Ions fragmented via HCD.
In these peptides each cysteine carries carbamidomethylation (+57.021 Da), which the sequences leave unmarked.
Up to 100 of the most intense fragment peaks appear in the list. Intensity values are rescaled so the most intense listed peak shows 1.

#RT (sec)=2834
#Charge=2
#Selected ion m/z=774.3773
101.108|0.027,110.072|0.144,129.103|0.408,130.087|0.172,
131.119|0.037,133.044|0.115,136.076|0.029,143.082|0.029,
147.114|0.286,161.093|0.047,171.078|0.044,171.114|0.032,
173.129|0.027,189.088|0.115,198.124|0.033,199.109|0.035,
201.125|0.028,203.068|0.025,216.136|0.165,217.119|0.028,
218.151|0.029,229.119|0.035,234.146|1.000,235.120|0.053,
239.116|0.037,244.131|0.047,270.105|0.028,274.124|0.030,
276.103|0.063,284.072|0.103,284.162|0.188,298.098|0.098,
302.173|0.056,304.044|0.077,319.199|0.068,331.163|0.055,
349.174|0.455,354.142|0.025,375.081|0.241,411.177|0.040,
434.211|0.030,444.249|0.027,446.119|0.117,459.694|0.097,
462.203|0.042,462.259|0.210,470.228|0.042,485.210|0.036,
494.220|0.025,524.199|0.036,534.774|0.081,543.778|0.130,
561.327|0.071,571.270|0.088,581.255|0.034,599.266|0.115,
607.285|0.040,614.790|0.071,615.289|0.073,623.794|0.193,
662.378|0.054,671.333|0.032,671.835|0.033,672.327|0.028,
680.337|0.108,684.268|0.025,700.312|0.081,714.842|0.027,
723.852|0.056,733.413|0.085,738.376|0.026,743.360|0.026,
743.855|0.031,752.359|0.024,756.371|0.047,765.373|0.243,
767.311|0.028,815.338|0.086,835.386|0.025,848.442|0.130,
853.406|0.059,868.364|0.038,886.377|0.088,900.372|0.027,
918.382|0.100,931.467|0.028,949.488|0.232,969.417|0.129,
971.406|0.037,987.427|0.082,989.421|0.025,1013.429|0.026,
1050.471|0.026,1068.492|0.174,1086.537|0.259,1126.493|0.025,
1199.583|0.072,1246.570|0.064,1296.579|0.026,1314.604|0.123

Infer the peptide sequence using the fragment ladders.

In neutral form, the 2+ precursor at m/z 774.3773 has a mass of 1546.740 Da.

y ions, from the C-terminus, starting at water plus a proton (19.018):
y1 147.114: +128.096 = K
y2 234.146: +87.032 = S
y3 349.174: +115.028 = D
y4 462.259: +113.085 = L/I
y5 561.327: +99.068 = V
y6 662.378: +101.051 = T
y7 733.413: +71.035 = A
y8 848.442: +115.029 = D
y9 949.488: +101.046 = T
y11 1246.570: +297.082 = perhaps C(+57.02) + H (order unknown)
Intact peptide (MH+) less the final y ion: 301.18 = unidentified residues

The b series is read from the N-terminus and starts from a proton (1.007):
b2 189.088: +188.081 = perhaps G + M, or S + T (order unknown)
b3 302.173: +113.085 = L/I
b4 462.203: +160.030 = C(+57.02)
b5 599.266: +137.063 = H
b6 700.312: +101.046 = T
b7 815.338: +115.026 = D
b8 886.377: +71.039 = A
b9 987.427: +101.050 = T
b11 1199.583: +212.156 = perhaps L/I + V (order unknown)
b12 1314.604: +115.021 = D
From the last b ion to the whole peptide (MH+ - H2O): 215.13 = perhaps K + S (order unknown)

What the steps support is [188.081]LCHTDATVLDSK; they leave the rest open. L = Leu or Ile.

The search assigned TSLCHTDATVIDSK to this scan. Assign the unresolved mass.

188.081 Da is TS, whose residues add up to 188.080.
Total: 1546.730 Da calculated, 1546.740 Da from the precursor.

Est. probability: 0.99
Ions assigned: 147.114 is y1+ | 234.146 is y2+ | 349.174 is y3+ | 462.259 is y4+ | 561.327 is y5+ | 662.378 is y6+ | 733.413 is y7+ | 848.442 is y8+ | 949.488 is y9+ | 543.778 is y10++ | 1246.570 is y11+ | 623.794 is y11++ | 680.337 is y12++ | 723.852 is y13++ | 189.088 is b2+ | 302.173 is b3+ | 462.203 is b4+ | 599.266 is b5+ | 700.312 is b6+ | 815.338 is b7+ | 886.377 is b8+ | 987.427 is b9+ | 494.220 is b9++ | 1199.583 is b11+ | 1314.604 is b12+ | 129.103 is y1-H2O+ | 130.087 is y1-NH3+ | 216.136 is y2-H2O+ | 217.119 is y2-NH3+ | 331.163 is y3-H2O+ | 444.249 is y4-H2O+ | 534.774 is y10-H2O++ | 614.790 is y11-H2O++ | 671.333 is y12-H2O++ | 714.842 is y13-H2O++ | 171.078 is b2-H2O+ | 284.162 is b3-H2O+ | 581.255 is b5-H2O+ | 868.364 is b8-H2O+ | 969.417 is b9-H2O+ | 485.210 is b9-H2O++ | 1068.492 is b10-H2O+ | 161.093 is a2+ | 434.211 is a4+ | 571.270 is a5+ | 765.373 is parent-H2O++ | 173.129 is int(SL-CO) | 201.125 is int(SL) | 203.068 is int(DS) | 229.119 is int(ID) | 239.116 is int(HT) | 270.105 is int(CH-CO) | 274.124 is int(LC) | 298.098 is int(CH) | 354.142 is int(HTD) | 101.108 is imm K | 110.072 is imm H | 133.044 is imm C(cam) | 615.289 is y11-H2O++ isotope | 671.835 is y12-H2O++ isotope